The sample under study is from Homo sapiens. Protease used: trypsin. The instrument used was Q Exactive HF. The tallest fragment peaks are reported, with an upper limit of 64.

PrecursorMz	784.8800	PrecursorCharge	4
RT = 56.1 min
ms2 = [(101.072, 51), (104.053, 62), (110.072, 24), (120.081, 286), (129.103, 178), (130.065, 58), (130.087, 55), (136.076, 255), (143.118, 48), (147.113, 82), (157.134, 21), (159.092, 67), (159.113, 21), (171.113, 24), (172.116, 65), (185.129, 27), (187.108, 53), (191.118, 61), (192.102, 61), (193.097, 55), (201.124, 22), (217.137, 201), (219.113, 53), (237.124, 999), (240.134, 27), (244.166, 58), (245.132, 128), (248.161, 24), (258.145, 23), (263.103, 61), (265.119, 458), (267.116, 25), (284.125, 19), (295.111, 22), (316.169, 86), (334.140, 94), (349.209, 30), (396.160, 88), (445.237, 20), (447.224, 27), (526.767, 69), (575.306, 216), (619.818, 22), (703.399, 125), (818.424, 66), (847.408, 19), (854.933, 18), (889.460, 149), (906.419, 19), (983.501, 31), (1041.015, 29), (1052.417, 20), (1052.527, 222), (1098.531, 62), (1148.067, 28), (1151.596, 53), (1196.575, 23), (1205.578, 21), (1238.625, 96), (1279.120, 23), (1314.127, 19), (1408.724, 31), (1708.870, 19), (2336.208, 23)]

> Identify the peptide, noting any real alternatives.
1) TYMLAFDVN[Deamidated]DEKNWGLSVYADKPETTK (prob. 0.98)

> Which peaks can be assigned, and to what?
y1 +K: 147.113
y2 +T: 248.161
y3 +T: 349.209
y5 +PE: 575.306
y6 +K: 703.399
y7 +D: 818.424
y8 +A: 889.460
y8^2: 445.237
y9 +Y: 1052.527
y9^2: 526.767
y10 +V: 1151.596
y11 +S: 1238.625
y11^2: 619.818
y13 +GL: 1408.724
y15 +NW: 1708.870
y15^2: 854.933
y17^2 +EK: 983.501
y18^2 +D: 1041.015
y19^2 +N[Deamidated]: 1098.531
y20^2 +V: 1148.067
y21^2 +D: 1205.578
y22^2 +F: 1279.120
b2 +TY: 265.119
b3 +M: 396.160
y1-H2O: 129.103
y1-NH3: 130.087
y21-H2O^2: 1196.575
a2: 237.124
GL-CO internal: 143.118
LA-CO internal: 157.134
SV-CO internal: 159.113
GL internal: 171.113
LA internal: 185.129
SV internal: 187.108
AF-CO internal: 191.118
LS internal: 201.124
ML-CO internal: 217.137
AF internal: 219.113
EK-H2O internal: 240.134
ML internal: 245.132
EK internal: 258.145
FD internal: 263.103
YM-CO internal: 267.116
YM internal: 295.111
MLA internal: 316.169
AFD internal: 334.140
LAFD internal: 447.224
Imm-M: 104.053
Imm-F: 120.081
Imm-Y: 136.076
Imm-W: 159.092